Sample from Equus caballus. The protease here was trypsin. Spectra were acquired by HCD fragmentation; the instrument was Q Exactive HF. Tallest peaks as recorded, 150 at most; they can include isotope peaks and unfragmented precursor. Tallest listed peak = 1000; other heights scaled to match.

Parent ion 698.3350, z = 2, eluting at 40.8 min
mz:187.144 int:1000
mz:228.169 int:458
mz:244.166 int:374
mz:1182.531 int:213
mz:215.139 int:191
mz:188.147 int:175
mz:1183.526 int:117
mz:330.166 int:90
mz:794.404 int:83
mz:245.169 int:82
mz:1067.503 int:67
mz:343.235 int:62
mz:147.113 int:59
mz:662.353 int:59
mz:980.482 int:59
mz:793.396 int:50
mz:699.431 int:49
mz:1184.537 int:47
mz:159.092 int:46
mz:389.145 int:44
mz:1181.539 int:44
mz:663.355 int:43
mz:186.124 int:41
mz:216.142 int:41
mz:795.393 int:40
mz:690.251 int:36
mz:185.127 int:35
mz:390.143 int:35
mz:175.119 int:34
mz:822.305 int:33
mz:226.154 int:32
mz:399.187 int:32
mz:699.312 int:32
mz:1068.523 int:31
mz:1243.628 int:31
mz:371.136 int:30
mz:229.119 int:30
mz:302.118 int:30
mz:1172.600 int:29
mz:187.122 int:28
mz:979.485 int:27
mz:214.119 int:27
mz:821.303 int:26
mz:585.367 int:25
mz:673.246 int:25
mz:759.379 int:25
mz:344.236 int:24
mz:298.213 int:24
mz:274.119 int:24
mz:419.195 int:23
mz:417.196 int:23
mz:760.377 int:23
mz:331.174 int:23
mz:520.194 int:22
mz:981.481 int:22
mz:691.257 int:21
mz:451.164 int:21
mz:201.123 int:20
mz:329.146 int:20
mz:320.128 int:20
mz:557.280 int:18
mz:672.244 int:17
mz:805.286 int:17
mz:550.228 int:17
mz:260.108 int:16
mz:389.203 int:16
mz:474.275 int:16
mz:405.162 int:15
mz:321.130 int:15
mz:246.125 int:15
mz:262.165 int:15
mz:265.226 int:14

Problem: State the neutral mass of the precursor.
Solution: With 1.00728 as the proton mass, (m/z − 1.00728) × 2 = 1394.655 Da.

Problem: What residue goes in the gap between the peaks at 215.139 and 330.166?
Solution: The peaks are 115.027 apart, matching aspartate (D) with residue mass 115.027.

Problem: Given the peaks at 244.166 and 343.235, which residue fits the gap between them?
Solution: Delta = 99.069; match: valine (V) (residue mass 99.068).

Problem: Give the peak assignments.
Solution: y1 147.113 | y2 244.166 | y3 343.235 | y4 474.275 | y6 662.353 | y7 793.396 | y8 979.485 | y10 1181.539 | b2 215.139 | b3 330.166 | b4 417.196 | y2-H2O 226.154 | b4-H2O 399.187 | a2 187.144 | a4 389.203 | ID-CO internal 201.123 | ID internal 229.119 | SW-CO internal 246.125 | SW internal 274.119 | MST-H2O internal 302.118 | MST internal 320.128 | DSW-H2O internal 371.136 | DSW internal 389.145 | SWM internal 405.162 | STMV internal 419.195 | W immonium 159.092 | a2 M+1 188.147 | b2 M+1 216.142 | y2 M+1 245.169 | y3 M+1 344.236 | y6 M+1 663.355

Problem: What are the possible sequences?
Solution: TIDSWMSTMVPK
Chance of being right: 0.99
Other possibilities: none in contention

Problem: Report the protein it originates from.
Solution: Glia-derived nexin (LOC111771777, A0A9L0S3D0), residues 308 to 319; number of other genes with the same peptide: 2.

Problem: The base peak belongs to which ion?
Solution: You are looking at a2 at m/z 187.144, which corresponds to the first 2 residues (TI), charge 1+, minus CO.

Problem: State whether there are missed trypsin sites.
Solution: None were missed.

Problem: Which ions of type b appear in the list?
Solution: b2, b3 and b4.